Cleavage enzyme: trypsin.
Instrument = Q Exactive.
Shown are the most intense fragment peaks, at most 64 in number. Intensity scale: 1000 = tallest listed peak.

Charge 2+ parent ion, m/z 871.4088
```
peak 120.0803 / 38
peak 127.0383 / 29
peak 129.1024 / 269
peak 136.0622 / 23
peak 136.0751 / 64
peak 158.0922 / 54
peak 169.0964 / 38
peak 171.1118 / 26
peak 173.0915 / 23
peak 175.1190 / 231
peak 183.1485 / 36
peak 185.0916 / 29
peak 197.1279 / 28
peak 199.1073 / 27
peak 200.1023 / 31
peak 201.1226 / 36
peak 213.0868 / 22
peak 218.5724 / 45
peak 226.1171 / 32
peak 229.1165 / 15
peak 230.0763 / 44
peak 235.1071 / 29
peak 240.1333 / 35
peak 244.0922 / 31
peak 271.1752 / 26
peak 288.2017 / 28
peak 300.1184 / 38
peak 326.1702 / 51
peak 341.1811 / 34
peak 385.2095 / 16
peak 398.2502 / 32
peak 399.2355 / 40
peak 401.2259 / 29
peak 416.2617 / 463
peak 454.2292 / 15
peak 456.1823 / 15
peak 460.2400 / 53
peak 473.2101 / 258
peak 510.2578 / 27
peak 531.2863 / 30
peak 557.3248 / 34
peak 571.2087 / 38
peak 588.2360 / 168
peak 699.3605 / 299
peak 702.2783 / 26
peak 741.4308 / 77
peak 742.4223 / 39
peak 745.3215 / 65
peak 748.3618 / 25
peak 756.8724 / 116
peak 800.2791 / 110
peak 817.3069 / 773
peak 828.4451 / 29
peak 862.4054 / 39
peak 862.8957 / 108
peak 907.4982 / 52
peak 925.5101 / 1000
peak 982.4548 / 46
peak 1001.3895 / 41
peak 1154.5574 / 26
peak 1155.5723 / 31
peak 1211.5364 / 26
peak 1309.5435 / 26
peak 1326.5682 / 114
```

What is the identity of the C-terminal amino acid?
Arginine (R).

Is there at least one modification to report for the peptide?
None to report.

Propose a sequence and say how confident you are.
NDDSRNDPSPLDQLR
Probability correct: 99%

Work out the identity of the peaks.
y1-NH3 (158.0922); y1 (175.1190); PS internal (185.0916); LD-CO internal (201.1226); DP internal (213.0868); LD internal (229.1165); b2 (230.0763); DQ internal (244.0922); y2-NH3 (271.1752); y2 (288.2017); DPS internal (300.1184); PLD internal (326.1702); y3-H2O (398.2502); y3-NH3 (399.2355); y3 (416.2617); PLDQ internal (454.2292); DSRN internal (473.2101); PSPLD internal (510.2578); y4 (531.2863); b5-NH3 (571.2087); b5 (588.2360); y12 2+ (699.3605); b6 (702.2783); y6 (741.4308); y13-NH3 2+ (748.3618); y13 2+ (756.8724); b7-NH3 (800.2791); b7 (817.3069); y7 (828.4451); parent-H2O 2+ (862.4054); parent-NH3 2+ (862.8957); y8-H2O (907.4982); y8 (925.5101); b9 (1001.3895); b11 (1211.5364); b12-NH3 (1309.5435); b12 (1326.5682)

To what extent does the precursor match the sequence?
The calculated m/z equals 871.4086; accordingly, the error equals +0.2 ppm.

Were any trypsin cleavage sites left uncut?
1; cleavage was missed after R5.

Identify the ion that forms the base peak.
Ion: y8. m/z: 925.5101. Corresponds to the last 8 residues (PSPLDQLR), charge 1+.